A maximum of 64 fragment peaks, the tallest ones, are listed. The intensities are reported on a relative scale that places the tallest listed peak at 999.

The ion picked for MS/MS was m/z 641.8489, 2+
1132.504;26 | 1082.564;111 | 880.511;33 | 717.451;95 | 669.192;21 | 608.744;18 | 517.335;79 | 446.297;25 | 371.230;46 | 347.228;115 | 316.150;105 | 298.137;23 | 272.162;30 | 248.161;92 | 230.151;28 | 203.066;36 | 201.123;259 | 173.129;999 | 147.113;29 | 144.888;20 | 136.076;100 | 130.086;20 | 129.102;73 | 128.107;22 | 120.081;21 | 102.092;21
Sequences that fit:
  SLDSYSIAVVTK (0.99)
Calculated monoisotopic mass: 1281.6816 Da; Precursor error: +1.3 ppm; Explained intensity: 94%; Backbone bonds with an ion: 9 of 11; Taxon: Verticillium dahliae; Neutral mass: 1281.683 Da; Order taken from the database: S1-L2, S6-I7
Assigned peaks: 147.11: y1; 248.16: y2; 347.23: y3; 446.30: y4; 517.34: y5; 717.45: y7; 880.51: y8; 1082.56: y10; 201.12: b2; 316.15: b3; 129.10: y1-H2O; 130.09: y1-NH3; 230.15: y2-H2O; 298.14: b3-H2O; 173.13: a2; 203.07: internal DS; 272.16: internal SIA; 371.23: internal SIAV; 136.08: imm(Y)

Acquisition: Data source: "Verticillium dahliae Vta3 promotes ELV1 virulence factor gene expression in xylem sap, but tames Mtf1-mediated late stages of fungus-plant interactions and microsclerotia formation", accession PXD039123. Species: Verticillium dahliae JR2. Recorded for this sample: strain: JR2; material: mycelium; medium: potato dextrose medium; time: 5 days growth; extract: GFP-Trap pull-down eluate. The peptides result from digestion with trypsin. The spectra were recorded on Q Exactive HF. Peaks come from MaxQuant's processed lists, in which most multiply charged fragments are given as 1+.